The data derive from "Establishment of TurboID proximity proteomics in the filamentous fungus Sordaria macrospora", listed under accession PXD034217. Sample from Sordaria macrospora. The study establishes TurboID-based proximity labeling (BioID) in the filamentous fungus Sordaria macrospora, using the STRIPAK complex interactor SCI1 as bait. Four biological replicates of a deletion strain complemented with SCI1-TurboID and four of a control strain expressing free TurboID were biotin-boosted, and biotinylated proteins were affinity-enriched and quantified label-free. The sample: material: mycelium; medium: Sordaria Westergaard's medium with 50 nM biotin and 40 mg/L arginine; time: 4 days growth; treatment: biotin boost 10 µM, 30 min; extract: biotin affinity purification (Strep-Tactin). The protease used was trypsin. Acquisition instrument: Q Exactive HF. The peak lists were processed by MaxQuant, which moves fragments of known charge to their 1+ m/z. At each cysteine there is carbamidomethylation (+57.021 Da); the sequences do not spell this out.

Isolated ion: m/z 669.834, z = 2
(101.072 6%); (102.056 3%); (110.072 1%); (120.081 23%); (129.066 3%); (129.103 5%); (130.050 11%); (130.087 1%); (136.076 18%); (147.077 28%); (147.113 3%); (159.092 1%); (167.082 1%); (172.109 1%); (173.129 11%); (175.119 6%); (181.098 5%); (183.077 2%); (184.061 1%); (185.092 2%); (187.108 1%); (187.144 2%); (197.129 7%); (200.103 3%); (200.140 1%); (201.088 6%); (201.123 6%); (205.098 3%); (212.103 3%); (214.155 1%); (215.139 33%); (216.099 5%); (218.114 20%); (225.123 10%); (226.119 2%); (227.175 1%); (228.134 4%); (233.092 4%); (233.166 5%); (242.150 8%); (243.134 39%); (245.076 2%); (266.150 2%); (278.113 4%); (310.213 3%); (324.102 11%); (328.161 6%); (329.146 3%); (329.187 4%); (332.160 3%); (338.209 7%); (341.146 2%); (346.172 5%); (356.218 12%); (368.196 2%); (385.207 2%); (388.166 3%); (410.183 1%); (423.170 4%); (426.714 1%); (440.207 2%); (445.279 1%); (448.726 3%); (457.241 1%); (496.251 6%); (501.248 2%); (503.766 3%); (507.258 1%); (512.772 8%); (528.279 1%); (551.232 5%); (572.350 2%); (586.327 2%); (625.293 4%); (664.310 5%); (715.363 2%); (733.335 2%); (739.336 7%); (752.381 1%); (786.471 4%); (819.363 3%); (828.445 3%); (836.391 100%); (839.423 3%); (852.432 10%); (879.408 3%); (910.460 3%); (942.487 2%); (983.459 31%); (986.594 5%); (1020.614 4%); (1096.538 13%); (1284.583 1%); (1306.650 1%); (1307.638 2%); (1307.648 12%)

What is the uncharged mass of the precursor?
With 1.00728 as the proton mass, (m/z − 1.00728) × 2 = 1337.653 Da.

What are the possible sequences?
ELLFPNETGYR
Probability correct: 0.99

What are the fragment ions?
175.12 (y1 +R); 496.25 (y4 +TGY); 625.29 (y5 +E); 739.34 (y6 +N); 836.39 (y7 +P); 983.46 (y8 +F); 1096.54 (y9 +L); 243.13 (b2 +EL); 356.22 (b3 +L); 819.36 (y7-NH3); 410.18 (y7-NH3++); 225.12 (b2-H2O); 338.21 (b3-H2O); 102.06 (a1); 215.14 (a2); 212.10 (PN internal); 227.18 (LL internal); 341.15 (PNE internal); 120.08 (immonium F); 136.08 (immonium Y)